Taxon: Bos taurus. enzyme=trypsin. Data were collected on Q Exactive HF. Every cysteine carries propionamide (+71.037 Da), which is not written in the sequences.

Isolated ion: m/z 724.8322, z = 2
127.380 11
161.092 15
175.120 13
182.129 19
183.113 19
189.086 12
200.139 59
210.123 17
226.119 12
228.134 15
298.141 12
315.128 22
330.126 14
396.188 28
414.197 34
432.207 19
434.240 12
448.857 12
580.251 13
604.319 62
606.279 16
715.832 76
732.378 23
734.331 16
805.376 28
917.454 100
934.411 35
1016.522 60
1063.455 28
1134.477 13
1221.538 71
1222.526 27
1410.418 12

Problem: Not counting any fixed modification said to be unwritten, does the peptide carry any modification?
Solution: The answer is no.

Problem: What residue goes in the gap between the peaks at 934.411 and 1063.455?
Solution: Here the gap is 129.044, a match for glutamate (E) with its residue mass of 129.043.

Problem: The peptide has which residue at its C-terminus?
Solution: That is arginine (R).

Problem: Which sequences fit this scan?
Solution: QVSAEEAQAWCR
Probability: 99%

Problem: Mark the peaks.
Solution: 715.832 precursor-H2O²⁺, 1221.538 y10, 200.139 a2, 934.411 y7, 1063.455 y8, 805.376 y6, 210.123 b2-H2O, 734.331 y5, 606.279 y4, 228.134 b2, 330.126 internal-AEE, 175.120 y1, 298.141 b3-NH3

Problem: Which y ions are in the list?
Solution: y1, y4, y5, y6, y7, y8 and y10.

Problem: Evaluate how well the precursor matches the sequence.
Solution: Error -1.1 ppm vs. calculated m/z 724.8330.

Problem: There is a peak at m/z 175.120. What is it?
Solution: m/z 175.120: y1, the last residue (R), charge 1+.

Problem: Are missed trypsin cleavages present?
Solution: It has none.